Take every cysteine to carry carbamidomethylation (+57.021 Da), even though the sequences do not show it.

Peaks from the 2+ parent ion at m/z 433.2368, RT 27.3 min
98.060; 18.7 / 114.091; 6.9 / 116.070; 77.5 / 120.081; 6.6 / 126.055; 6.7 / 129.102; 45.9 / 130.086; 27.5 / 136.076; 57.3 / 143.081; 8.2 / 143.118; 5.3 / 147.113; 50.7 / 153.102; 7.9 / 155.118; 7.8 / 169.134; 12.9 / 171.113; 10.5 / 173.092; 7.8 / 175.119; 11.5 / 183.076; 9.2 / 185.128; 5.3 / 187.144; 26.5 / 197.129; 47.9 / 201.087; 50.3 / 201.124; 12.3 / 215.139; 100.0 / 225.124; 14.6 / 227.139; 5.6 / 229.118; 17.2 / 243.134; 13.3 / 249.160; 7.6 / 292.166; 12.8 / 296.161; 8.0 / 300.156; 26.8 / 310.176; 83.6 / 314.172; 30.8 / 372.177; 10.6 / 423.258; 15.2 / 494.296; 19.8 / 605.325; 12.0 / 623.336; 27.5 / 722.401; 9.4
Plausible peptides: {"(+42.01)-TVEALYK": "90%"}
Chemical formula: C40H64N8O13
Error: -0.3 ppm
Share of listed intensity explained: 80%
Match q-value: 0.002
Source protein: Solute carrier family 25 member 3 (Slc25a3, Q8VEM8)
Position in protein: 236-242
Species: Mus musculus
Order not fixed by the main ion series: none
Ion assignments: {"y1": 147.113, "y2": 310.176, "y3": 423.258, "y4": 494.296, "y5": 623.336, "y6": 722.401, "b2": 243.134, "b3": 372.177, "y1-H2O": 129.102, "y1-NH3": 130.086, "y2-H2O": 292.166, "y5-H2O": 605.325, "b2-H2O": 225.124, "a1": 116.070, "a2": 215.139, "int(EA-CO)": 173.092, "int(EA-H2O)": 183.076, "int(AL)": 185.128, "int(EA)": 201.087, "int(VE-CO)": 201.124, "int(VE)": 229.118, "int(EAL-H2O)": 296.161, "int(VEA)": 300.156, "int(EAL)": 314.172, "Imm-Y": 136.076}

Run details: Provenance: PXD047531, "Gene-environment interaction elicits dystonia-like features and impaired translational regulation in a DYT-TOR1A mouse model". The sample derives from Mus musculus. Conditions of this sample: material: cerebral cortex; treatment: naive (no nerve injury); fraction: 5. Protease: trypsin. Precursors were fragmented using HCD; instrument: Orbitrap Fusion.